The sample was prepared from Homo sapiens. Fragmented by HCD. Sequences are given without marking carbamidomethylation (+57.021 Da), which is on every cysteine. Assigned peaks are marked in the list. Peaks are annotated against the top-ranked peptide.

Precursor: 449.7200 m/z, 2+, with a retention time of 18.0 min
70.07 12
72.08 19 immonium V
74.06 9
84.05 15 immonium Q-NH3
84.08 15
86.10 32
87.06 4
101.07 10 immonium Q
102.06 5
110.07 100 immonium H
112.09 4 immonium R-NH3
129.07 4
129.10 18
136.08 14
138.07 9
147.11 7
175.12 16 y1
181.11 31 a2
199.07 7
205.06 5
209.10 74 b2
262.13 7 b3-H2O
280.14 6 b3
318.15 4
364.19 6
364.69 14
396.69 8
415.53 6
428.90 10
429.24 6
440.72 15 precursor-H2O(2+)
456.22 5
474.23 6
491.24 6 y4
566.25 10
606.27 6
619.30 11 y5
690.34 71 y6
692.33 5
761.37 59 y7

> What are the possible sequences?
HAAQCVGR
Estimated confidence: 99%

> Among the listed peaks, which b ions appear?
b2 and b3.

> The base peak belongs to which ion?
It is immonium H at m/z 110.07: the immonium ion of histidine.